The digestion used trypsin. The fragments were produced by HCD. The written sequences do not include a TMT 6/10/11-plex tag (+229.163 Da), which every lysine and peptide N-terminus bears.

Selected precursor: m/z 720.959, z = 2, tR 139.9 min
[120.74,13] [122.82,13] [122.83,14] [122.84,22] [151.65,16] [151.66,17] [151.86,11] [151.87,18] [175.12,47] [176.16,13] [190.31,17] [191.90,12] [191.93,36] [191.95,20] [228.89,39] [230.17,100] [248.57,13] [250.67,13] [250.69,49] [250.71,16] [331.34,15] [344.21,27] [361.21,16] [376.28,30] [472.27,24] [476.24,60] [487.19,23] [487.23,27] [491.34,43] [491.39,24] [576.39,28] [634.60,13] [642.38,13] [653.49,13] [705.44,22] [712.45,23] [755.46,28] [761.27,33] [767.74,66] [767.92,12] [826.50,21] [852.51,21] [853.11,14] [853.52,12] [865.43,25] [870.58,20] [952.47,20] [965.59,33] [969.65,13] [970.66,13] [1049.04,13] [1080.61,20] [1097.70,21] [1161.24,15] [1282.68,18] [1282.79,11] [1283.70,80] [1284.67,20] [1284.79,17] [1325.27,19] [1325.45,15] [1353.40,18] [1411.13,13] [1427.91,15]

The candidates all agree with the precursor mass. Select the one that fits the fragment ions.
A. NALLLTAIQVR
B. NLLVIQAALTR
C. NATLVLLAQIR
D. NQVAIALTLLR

Choice D, NQVAIALTLLR.

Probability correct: 0.99
Explained peaks: y1 (175.12); tag ion (230.17); b1 (344.21); b2 (472.27); b4 (642.38); prec-NH3 2+ (712.45); b5 (755.46); b6 (826.50); y8 (870.58); y9 (969.65); y9 isotope (970.66); y10 (1097.70)